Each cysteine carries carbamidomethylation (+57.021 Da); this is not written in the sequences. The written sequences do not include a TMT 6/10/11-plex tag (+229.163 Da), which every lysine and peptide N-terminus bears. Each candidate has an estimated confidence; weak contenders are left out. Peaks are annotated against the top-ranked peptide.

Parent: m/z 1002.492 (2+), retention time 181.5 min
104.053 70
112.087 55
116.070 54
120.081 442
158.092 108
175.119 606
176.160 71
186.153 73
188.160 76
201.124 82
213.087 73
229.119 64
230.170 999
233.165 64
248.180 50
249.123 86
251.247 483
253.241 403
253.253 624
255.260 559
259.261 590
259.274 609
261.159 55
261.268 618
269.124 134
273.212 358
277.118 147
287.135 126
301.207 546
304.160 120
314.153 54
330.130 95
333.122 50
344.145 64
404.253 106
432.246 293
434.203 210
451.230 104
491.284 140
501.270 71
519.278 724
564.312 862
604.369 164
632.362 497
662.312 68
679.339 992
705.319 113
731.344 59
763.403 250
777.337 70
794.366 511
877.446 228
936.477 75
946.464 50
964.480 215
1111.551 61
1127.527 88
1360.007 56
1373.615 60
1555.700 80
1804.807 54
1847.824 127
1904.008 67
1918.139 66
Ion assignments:
m/z 104.053: imm M
m/z 112.087: imm R-NH3
m/z 120.081: imm F
m/z 158.092: y1-NH3
m/z 175.119: y1
m/z 201.124: internal-SI
m/z 229.119: internal-DI
m/z 230.170: intact tag
m/z 233.165: internal-IF-CO
m/z 249.123: internal-FE-CO
m/z 261.159: internal-IF
m/z 273.212: a1
m/z 277.118: internal-FE
m/z 287.135: y2-NH3
m/z 301.207: b1
m/z 304.160: y2
m/z 330.130: internal-VN[Deamidated]D
m/z 333.122: internal-MNS
m/z 344.145: internal-N[Deamidated]DI
m/z 404.253: a2
m/z 432.246: b2
m/z 434.203: y3-NH3
m/z 451.230: y3
m/z 491.284: a3
m/z 501.270: b3-H2O
m/z 519.278: b3
m/z 564.312: y4
m/z 604.369: a4
m/z 632.362: b4
m/z 662.312: y5-NH3
m/z 679.339: y5
m/z 763.403: b5
m/z 777.337: y6-NH3
m/z 794.366: y6
m/z 877.446: b6
m/z 936.477: a7
m/z 946.464: b7-H2O
m/z 964.480: b7
m/z 1111.551: b8
m/z 1127.527: y9
m/z 1555.700: y13-NH3
Top candidate: AMSIMNSFVN[Deamidated]DIFER (confidence 0.99)
Molecular formula: C85[13C]4H139N20[15N]O27S2 | Theoretical neutral mass: 2002.9695 Da | Intensity explained: 66% | Protein: Histone H2B (H2B, Q6WV85) | Order not shown by the fragments: none

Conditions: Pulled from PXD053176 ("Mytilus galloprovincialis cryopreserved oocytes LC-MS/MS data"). Organism: Mytilus galloprovincialis. Sample conditions: material: oocytes; multiplexed conditions: seawater control, DMSO 1.5 M, ethylene glycol 1.5 M, each cryoprotectant with flash freezing or monitored slow freezing; fraction: 5. The proteins underwent trypsin digestion. Instrument of acquisition: LTQ Orbitrap Elite.